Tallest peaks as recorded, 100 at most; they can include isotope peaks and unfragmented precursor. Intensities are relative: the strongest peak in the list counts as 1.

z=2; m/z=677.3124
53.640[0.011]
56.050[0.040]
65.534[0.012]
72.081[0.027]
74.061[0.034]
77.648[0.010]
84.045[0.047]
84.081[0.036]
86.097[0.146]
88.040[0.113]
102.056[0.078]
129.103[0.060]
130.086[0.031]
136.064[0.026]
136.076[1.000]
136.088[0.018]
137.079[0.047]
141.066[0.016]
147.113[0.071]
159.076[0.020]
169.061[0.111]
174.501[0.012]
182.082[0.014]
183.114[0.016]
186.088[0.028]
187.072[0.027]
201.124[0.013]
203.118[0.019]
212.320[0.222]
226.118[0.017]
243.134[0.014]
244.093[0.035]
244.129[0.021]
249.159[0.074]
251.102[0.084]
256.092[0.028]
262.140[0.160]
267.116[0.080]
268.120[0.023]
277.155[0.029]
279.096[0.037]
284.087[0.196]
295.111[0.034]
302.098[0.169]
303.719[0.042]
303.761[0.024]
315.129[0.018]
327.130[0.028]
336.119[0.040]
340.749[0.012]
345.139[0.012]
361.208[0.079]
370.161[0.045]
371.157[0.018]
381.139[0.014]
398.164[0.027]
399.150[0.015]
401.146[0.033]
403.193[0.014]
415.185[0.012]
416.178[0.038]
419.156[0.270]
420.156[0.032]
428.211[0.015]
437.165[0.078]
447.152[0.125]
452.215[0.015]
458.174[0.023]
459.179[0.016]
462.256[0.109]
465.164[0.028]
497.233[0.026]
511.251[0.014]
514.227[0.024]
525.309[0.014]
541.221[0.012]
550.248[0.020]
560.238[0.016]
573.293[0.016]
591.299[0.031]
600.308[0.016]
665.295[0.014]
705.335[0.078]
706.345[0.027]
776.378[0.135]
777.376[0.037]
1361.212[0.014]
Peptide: EGDYLANETVDK
Probability correct: 0.99
Molecular formula: C57H88N14O24 | Precursor mass error: +0.5 ppm | Intensity explained: 72% | Organism: Fructobacillus tropaeoli | Order not shown by the fragments: E1-G2
Ions assigned: 147.113 = y1 +K; 262.140 = y2 +D; 361.208 = y3 +V; 462.256 = y4 +T; 591.299 = y5 +E; 705.335 = y6 +N; 776.378 = y7 +A; 187.072 = b2 +EG; 302.098 = b3 +D; 465.164 = b4 +Y; 129.103 = y1-18; 130.086 = y1-17; 244.129 = y2-18; 573.293 = y5-18; 169.061 = b2-18; 284.087 = b3-18; 447.152 = b4-18; 560.238 = b5-18; 102.056 = a1; 159.076 = a2; 437.165 = a4; 183.114 = internal TV-18; 186.088 = internal AN; 201.124 = internal TV; 244.093 = internal NE; 249.159 = internal YL-28; 251.102 = internal DY-28; 277.155 = internal YL; 279.096 = internal DY; 315.129 = internal ANE; 327.130 = internal NET-18; 336.119 = internal GDY; 345.139 = internal NET; 416.178 = internal ANET; 428.211 = internal LANE; 72.081 = immonium V; 74.061 = immonium T; 84.045 = immonium E-18; 84.081 = immonium K-17; 86.097 = immonium L/I; 88.040 = immonium D; 136.076 = immonium Y; 137.079 = immonium Y isotope; 777.376 = y7 isotope

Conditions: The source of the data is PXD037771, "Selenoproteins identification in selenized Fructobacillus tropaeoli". The specimen is from Fructobacillus tropaeoli. The sample: strain: CRL 2034; material: cell-free extract; medium: MRSf; time: 24 h growth; extract: size-exclusion chromatography selenium peak fraction, trypsin digest. Digest: trypsin. Spectra from Q Exactive HF, fragmentation method HCD.